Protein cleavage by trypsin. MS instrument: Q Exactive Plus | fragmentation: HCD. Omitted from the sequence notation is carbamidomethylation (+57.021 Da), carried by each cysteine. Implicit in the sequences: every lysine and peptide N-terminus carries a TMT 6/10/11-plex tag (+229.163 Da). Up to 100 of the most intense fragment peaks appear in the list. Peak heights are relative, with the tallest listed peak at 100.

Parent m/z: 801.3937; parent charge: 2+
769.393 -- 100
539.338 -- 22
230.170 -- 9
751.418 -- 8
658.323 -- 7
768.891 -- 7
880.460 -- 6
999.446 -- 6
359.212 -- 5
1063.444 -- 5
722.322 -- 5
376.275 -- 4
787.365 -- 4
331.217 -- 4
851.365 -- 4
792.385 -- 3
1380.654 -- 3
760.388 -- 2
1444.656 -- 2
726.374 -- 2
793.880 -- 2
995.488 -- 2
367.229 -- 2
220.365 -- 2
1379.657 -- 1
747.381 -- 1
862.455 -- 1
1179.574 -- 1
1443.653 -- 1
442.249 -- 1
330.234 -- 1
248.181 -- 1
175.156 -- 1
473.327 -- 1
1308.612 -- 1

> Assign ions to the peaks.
[(376.28, "y1"), (539.34, "y2"), (751.42, "y4"), (880.46, "y5"), (995.49, "y6"), (359.21, "b1"), (722.32, "b4"), (851.37, "b5"), (1063.44, "b7"), (862.46, "y5-H2O"), (1179.57, "y8-CH4SO"), (442.25, "b2-CH4SO"), (658.32, "b4-CH4SO"), (787.37, "b5-CH4SO"), (999.45, "b7-CH4SO"), (331.22, "a1"), (769.39, "parent-CH4SO²⁺"), (792.39, "parent-H2O²⁺"), (230.17, "whole tag")]

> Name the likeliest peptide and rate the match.
1. EM[Oxidation]TDEPDYK (99%)

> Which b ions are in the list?
b1, b4, b5 and b7.